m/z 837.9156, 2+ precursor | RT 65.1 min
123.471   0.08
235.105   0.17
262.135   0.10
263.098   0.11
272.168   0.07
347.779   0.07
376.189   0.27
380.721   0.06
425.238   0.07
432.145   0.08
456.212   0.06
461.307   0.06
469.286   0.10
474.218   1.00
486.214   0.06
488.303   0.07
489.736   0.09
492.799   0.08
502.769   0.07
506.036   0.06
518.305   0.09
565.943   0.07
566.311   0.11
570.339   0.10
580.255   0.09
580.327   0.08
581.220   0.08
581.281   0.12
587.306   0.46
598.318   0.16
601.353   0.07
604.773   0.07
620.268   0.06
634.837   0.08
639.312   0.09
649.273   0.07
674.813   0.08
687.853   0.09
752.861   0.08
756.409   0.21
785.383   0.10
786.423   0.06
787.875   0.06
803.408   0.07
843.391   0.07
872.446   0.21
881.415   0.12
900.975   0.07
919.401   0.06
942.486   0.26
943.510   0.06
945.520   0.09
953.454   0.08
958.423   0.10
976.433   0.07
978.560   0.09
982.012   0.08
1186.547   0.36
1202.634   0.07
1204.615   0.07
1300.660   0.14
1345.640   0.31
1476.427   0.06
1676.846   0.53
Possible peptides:
1) DFLLDEANGLLPDDK: 0.99
Modified residues: none | Formula: C74H115N17O27 | Theoretical neutral mass: 1673.8148 Da | Precursor error: +1.1 ppm | Explained intensity: 35% | Cleavages seen: 7 of 14 | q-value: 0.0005 | Order taken from the database: D1-F2, D5-E6, A7-L10, P12-D13, D14-K15
Fragment matches:
ion	m/z
y4	474.218
y5	587.306
y11	1186.547
b3	376.189
y9	942.486
a2	235.105
b2	263.098
y2	262.135
b9-NH3	958.423
y4-H2O	456.212

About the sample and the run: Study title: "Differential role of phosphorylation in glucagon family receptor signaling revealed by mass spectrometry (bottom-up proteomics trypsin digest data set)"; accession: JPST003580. The biological material was derived from Homo sapiens. Recorded for this sample: strain: FreeStyle 293-F; material: cells; treatment: biotinylated GCGR antagonist; dose: 1 µM; time: 10 min. Digestion enzyme: trypsin.